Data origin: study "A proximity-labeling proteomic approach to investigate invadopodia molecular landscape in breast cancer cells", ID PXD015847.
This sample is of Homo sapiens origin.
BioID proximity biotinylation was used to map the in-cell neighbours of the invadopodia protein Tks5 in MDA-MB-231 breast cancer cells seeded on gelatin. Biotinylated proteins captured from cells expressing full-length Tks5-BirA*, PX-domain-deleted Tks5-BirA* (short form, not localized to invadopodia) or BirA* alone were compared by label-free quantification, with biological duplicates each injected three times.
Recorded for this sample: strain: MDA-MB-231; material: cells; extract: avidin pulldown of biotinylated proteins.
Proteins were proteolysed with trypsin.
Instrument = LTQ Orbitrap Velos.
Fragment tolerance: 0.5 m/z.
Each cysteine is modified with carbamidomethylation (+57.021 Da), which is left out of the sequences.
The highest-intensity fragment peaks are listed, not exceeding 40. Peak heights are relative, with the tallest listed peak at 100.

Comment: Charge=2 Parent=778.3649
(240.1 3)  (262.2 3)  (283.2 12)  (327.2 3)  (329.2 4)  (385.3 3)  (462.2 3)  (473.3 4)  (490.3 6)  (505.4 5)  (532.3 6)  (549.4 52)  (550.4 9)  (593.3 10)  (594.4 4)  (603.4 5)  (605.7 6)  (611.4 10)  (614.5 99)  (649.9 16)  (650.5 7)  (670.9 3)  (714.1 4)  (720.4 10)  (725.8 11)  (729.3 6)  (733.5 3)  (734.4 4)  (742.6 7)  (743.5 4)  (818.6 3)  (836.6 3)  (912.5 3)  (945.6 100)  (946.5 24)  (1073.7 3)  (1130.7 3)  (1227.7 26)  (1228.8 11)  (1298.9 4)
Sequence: (+42.01)-SQAPGQPGASQWGSR (0.80); something unlisted (0.20)
Observed mass: 1554.715 Da
Interpreted peaks: 240.1 (b2-H2O), 262.2 (y2), 329.2 (b3), 473.3 (y9++), 505.4 (y4), 593.3 (b6-H2O), 611.4 (b6), 614.5 (y12++), 649.9 (y13++), 714.1 (y14++), 720.4 (y6), 818.6 (b9-H2O), 836.6 (b9), 945.6 (y9), 946.5 (y9 isotope), 1073.7 (y10), 1130.7 (y11), 1227.7 (y12), 1228.8 (y12 isotope)